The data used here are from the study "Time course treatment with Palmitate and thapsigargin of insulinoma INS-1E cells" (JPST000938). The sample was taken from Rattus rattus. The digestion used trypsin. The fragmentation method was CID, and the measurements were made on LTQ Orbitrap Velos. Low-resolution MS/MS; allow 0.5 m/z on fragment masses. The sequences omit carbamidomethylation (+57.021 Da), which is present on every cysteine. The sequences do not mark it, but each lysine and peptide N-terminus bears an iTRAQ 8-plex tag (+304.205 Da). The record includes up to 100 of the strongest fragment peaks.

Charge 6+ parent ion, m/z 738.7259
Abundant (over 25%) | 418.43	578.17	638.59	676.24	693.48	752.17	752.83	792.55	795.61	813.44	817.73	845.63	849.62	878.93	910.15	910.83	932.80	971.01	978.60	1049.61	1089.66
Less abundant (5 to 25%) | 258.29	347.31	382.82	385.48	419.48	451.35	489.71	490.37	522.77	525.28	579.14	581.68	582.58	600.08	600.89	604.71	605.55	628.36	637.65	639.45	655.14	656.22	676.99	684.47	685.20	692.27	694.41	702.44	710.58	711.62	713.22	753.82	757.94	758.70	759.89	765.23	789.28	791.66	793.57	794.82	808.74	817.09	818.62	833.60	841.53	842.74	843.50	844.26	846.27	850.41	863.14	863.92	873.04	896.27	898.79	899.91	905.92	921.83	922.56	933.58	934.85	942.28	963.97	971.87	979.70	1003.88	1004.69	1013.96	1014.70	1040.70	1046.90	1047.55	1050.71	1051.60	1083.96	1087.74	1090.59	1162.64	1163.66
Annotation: 385.48 is y3 +PIR; 817.73 is y4 +K; 604.71 is y7^2 +YQV; 655.14 is y8^2 +T; 795.61 is y15^3; 878.93 is y17^3 +SY; 971.01 is y19^3 +M[Oxidation]E; 1089.66 is y22^3 +QEV; 418.43 is b1 +L; 693.48 is b3 +CD; 792.55 is b4 +V; 978.60 is b6 +GE; 1049.61 is b7 +A; 1162.64 is b8 +I; 1087.74 is b16^2; 849.62 is b5 or y16^3; 419.48 is b1+i; 694.41 is b3+i; 793.57 is b4+i; 818.62 is y4+i; 979.70 is b6+i; 1050.71 is b7+i; 1163.66 is b8+i
Match: LCDVGEAIQEVM[Oxidation]ESYEVEIDGKTYQVKPIR
Certainty: 99%
Modified residues: oxidation on M12
Theoretical neutral mass: 4426.3168 Da
Bonds covered: 14 of 29
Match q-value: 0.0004
Measured neutral mass: 4426.312 Da